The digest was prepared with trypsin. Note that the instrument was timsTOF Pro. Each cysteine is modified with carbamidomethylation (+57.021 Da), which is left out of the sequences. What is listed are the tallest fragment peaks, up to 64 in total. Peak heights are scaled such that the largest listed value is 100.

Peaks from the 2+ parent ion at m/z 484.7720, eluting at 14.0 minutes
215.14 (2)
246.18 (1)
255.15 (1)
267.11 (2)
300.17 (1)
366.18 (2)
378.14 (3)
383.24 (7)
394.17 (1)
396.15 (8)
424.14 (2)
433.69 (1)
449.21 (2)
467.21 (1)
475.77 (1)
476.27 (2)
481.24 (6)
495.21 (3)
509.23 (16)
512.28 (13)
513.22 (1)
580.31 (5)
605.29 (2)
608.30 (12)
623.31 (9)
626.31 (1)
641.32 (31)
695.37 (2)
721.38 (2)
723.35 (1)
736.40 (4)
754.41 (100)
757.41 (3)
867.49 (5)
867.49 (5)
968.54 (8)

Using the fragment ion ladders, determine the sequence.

The precursor ion at m/z 484.7720 carries charge 2+, so its neutral mass is 967.529 Da.

Starting from water plus a proton (19.018), the y series reads from the C-terminus:
y2 246.18: +227.16 = possibly K + V
y3 383.24: +137.06 = H
y4 512.28: +129.04 = E
y5 641.32: +129.04 = E
y6 754.41: +113.09 = L/I
y7 867.49: +113.08 = L/I
Taking the last y ion from MH+ leaves 101.05 = T

Reading, N- to C-terminus: TLLEEH(227.16 Da) (unresolved stretches are given as masses). L is written for L/I.

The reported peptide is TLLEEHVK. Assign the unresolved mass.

VK weighs 227.163, for the gap of 227.16.
Calculated mass 967.534 Da; observed 967.529 Da.

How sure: 99%
Assignments:
754.41 → y6
641.32 → y5
509.23 → internal-LEEH
512.28 → y4
623.31 → y5-H2O
968.54 → precursor
383.24 → y3
867.49 → y7
736.40 → y6-H2O
495.21 → internal-EEHV
366.18 → internal-EHV
215.14 → b2
267.11 → internal-EH
246.18 → y2
475.77 → precursor-H2O(2+)